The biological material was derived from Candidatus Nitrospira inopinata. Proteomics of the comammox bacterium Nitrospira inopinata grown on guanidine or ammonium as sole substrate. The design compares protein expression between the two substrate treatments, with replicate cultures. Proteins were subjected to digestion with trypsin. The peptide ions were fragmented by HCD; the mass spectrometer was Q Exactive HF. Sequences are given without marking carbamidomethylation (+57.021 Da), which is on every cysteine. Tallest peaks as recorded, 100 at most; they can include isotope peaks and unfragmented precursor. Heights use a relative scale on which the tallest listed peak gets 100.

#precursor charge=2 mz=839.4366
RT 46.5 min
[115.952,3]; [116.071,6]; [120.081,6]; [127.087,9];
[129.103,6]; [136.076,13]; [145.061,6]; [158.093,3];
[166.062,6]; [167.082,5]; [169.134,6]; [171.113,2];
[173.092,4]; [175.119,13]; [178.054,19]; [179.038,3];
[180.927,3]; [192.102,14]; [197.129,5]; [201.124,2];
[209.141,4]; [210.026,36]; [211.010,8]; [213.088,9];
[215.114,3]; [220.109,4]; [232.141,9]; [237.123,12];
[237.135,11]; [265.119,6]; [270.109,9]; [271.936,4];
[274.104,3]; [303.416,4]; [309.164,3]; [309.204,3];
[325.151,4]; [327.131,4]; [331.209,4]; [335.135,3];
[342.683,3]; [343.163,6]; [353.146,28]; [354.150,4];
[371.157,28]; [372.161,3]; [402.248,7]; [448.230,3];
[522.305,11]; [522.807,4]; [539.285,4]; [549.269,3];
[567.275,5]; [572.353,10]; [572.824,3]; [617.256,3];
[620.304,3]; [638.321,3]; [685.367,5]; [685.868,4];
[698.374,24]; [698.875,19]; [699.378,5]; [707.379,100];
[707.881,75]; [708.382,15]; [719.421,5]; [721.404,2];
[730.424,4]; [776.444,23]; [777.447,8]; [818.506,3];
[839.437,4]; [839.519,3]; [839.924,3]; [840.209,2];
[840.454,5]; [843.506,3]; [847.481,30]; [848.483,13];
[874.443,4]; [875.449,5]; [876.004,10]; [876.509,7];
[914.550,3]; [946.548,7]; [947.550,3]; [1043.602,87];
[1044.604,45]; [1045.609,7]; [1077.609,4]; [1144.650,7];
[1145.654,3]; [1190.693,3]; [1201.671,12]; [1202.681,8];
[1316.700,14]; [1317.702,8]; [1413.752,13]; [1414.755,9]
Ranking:
- YTPN[Deamidated]GTPVAGFGLAVGR, probability 99%
Modifications: deamidation on N4
Chemical formula: C76H116N20O23
Precursor error: +3.8 ppm
Source protein: Single-stranded DNA-binding protein (ssb, A0A0S4KPH7)
Residues: 21-37
Annotated peaks:
m/z 707.379: y15 2+
m/z 1043.602: y11
m/z 707.881: y15 2+ isotope
m/z 1044.604: y11 isotope
m/z 847.481: y9
m/z 371.157: int(TPN[Deamidated]G)
m/z 698.374: y15-H2O 2+
m/z 776.444: y8
m/z 698.875: y15-H2O 2+ isotope
m/z 708.382: y15 2+ 2nd isotope
m/z 1316.700: y14
m/z 175.119: y1
m/z 848.483: y9 isotope
m/z 1413.752: y15
m/z 136.076: imm(Y)
m/z 1201.671: y13
m/z 237.123: a2
m/z 522.305: y11 2+
m/z 572.353: y6
m/z 270.109: int(PN[Deamidated]G)
m/z 213.088: int(PN[Deamidated])
m/z 1414.755: y15 isotope
m/z 232.141: y2
m/z 777.447: y8 isotope
m/z 1317.702: y14 isotope
m/z 1202.681: y13 isotope
m/z 946.548: y10
m/z 402.248: y4
m/z 1045.609: y11 2nd isotope
m/z 1144.650: y12
m/z 265.119: b2
m/z 120.081: imm(F)
m/z 169.134: int(PV-CO)
m/z 719.421: y7
m/z 567.275: int(PN[Deamidated]GTPV)
m/z 197.129: int(PV)
m/z 699.378: y15-H2O 2+ 2nd isotope
m/z 522.807: y11 2+ isotope
m/z 331.209: y3
m/z 839.437: p 2+
m/z 947.550: y10 isotope
m/z 617.256: b6-H2O
m/z 372.161: int(TPN[Deamidated]G) isotope
m/z 572.824: y12 2+
m/z 215.114: y2-NH3
m/z 158.093: y1-NH3
m/z 1145.654: y12 isotope
m/z 274.104: int(N[Deamidated]GT)
m/z 171.113: int(VA)